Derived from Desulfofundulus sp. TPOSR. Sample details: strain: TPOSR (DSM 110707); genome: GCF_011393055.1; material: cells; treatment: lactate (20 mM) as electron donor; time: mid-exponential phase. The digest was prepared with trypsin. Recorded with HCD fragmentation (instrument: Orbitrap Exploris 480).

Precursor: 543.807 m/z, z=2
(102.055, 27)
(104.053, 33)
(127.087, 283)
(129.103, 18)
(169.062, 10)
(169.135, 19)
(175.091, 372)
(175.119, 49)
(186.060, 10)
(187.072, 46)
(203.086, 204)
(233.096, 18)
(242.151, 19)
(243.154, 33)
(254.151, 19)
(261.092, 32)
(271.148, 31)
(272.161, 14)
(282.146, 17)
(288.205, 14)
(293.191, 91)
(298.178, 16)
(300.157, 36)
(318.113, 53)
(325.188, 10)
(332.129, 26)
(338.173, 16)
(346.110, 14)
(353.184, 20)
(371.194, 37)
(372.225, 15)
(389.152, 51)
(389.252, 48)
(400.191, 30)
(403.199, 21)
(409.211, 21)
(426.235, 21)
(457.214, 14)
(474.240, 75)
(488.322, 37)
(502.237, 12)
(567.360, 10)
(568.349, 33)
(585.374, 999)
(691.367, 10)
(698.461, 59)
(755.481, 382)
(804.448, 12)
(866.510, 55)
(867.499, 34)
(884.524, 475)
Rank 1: AMEGLPVTIR
Chance of being right: 0.99
Molecular formula: C47H83N13O14S
Matched intensity: 83%
Order not fixed by the main ion series: A1-M2
Peak labels:
(102.055, 27) [imm(E)]
(104.053, 33) [imm(M)]
(127.087, 283) [?]
(129.103, 18) [?]
(169.062, 10) [int. EG-H2O]
(169.135, 19) [?]
(175.091, 372) [a2]
(175.119, 49) [y1]
(186.060, 10) [?]
(187.072, 46) [int. EG]
(203.086, 204) [b2]
(233.096, 18) [int. ME-CO]
(242.151, 19) [?]
(243.154, 33) [?]
(254.151, 19) [?]
(261.092, 32) [int. ME]
(271.148, 31) [?]
(272.161, 14) [?]
(282.146, 17) [int. EGL-H2O]
(288.205, 14) [y2]
(293.191, 91) [y5^2]
(298.178, 16) [int. PVT]
(300.157, 36) [int. EGL]
(318.113, 53) [int. MEG]
(325.188, 10) [?]
(332.129, 26) [b3]
(338.173, 16) [?]
(346.110, 14) [?]
(353.184, 20) [?]
(371.194, 37) [?]
(372.225, 15) [y3-NH3]
(389.152, 51) [b4]
(389.252, 48) [y3]
(400.191, 30) [?]
(403.199, 21) [?]
(409.211, 21) [?]
(426.235, 21) [?]
(457.214, 14) [?]
(474.240, 75) [a5]
(488.322, 37) [y4]
(502.237, 12) [b5]
(567.360, 10) [y5-H2O]
(568.349, 33) [y5-NH3]
(585.374, 999) [y5]
(691.367, 10) [?]
(698.461, 59) [y6]
(755.481, 382) [y7]
(804.448, 12) [?]
(866.510, 55) [y8-H2O]
(867.499, 34) [y8-NH3]
(884.524, 475) [y8]